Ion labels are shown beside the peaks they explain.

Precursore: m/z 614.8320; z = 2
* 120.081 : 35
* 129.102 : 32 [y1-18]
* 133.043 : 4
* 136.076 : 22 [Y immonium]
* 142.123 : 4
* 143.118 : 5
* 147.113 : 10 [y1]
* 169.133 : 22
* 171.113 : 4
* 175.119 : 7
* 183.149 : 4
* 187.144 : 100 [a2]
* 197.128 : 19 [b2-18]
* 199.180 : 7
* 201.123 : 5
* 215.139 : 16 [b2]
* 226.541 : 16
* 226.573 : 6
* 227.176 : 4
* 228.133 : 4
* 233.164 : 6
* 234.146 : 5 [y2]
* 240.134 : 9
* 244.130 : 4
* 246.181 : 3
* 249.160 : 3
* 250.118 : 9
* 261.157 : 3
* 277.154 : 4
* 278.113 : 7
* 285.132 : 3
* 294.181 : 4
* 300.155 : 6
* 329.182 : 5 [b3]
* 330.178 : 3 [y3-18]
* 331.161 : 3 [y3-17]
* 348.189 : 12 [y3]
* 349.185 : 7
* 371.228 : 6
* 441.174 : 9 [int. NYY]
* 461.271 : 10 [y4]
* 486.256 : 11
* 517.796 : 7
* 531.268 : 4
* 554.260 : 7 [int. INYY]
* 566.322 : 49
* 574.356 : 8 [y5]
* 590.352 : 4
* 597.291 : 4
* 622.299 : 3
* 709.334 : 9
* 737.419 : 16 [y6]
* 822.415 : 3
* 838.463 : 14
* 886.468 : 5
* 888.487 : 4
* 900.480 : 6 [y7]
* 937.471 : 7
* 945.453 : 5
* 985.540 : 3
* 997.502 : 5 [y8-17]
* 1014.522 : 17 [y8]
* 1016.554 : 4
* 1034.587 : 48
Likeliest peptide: TINYYLINSK [0.99]
Elemental formula: C57H89N13O17
Monoisotopic mass: 1227.6499 Da
Mass error: -0.4 ppm
Intensity explained: 44%
Backbone bonds with an ion: 8 of 9
Organism: Fervidobacterium pennivorans
Residues the ladder does not order: T1-I2

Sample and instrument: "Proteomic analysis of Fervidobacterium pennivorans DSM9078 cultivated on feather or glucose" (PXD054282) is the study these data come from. Derived from Fervidobacterium pennivorans DSM 9078. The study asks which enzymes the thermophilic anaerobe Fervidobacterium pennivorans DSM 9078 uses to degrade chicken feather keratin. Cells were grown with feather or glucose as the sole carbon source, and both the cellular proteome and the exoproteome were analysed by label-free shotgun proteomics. Sample details: strain: DSM 9078; genome: CP003260. The protein sample was treated with trypsin for digestion. Acquisition was done on Orbitrap Exploris 480.